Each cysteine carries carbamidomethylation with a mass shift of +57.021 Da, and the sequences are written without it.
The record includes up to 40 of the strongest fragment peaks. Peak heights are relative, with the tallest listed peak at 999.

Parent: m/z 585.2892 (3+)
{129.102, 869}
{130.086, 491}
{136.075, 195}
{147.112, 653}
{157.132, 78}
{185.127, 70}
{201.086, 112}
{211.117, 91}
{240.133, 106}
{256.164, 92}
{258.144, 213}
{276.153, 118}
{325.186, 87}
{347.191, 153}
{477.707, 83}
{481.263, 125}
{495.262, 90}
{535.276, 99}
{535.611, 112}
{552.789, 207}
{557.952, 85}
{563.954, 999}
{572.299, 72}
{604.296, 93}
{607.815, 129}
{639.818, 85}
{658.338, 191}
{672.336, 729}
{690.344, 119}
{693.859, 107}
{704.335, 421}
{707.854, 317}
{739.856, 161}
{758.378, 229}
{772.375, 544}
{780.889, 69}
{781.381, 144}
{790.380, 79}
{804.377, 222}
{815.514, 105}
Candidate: ARLARYEEM(+15.99)AAEAEK
Probability correct: 90%
Mods: oxidation on M9
Calculated mass: 1752.8465 Da
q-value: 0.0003
Precursor neutral mass: 1752.846 Da
Residues whose order the peaks leave open: A1-E8, M9-A10
What each peak is:
147.112  y_1 +K
276.153  y_2 +E
347.191  y_3 +A
495.262  b_8^2
604.296  b_10^2 +M(+15.99)A
639.818  b_11^2 +A
704.335  b_12^2 +E
739.856  b_13^2 +A
804.377  b_14^2 +E
129.102  y_1-18
130.086  y_1-17
258.144  y_2-18
211.117  b_2-17
563.954  p-64^3
136.075  immonium Y

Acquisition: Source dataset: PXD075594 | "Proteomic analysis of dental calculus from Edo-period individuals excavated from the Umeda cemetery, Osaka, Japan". Calculus (<10 mg) decalcified with EDTA (Tryps-IN protocol); EDTA supernatant and washed pellet fractions digested with trypsin and Lys-C, C18 StageTip cleanup; LC-MS/MS on Orbitrap Q Exactive Plus. Conditions of this sample: organism: Homo sapiens; material: dental calculus (archaeological). The protease used was trypsin. Instrument: Q Exactive Plus; fragmentation: HCD.